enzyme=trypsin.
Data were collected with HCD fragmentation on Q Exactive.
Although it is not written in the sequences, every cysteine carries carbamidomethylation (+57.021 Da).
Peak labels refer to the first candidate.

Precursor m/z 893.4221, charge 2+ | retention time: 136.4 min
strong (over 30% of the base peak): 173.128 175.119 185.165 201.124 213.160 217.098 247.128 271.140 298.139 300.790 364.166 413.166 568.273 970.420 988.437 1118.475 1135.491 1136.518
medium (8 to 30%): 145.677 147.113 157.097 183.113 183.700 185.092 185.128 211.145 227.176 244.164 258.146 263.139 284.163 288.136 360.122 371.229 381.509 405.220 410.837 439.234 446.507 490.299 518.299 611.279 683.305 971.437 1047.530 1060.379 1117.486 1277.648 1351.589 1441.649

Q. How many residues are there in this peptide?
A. It has 17 residues.

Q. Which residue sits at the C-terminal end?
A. Aspartate, symbol D.

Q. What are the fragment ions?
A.
y2+	247.13
b2+	157.10
b3+	271.14
b5+	439.23
b6+	568.27
b7+	683.31
b10+	988.44
b11+	1135.49
b10-H2O+	970.42
b11-H2O+	1117.49
b11-NH3+	1118.48
b13-H2O+	1351.59
int SAV	258.15
int PAE	298.14
int SAVI	371.23
int PAED	413.17

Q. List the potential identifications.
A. VGNPAEDFGTFFSAVID
Assignment confidence: confident, 99%
Close rivals: n/a

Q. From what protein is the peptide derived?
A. Delta-1-pyrroline-5-carboxylate dehydrogenase, mitochondrial (Aldh4a1, P0C2X9), residues 376 to 392; it is shared, with other genes numbering 2.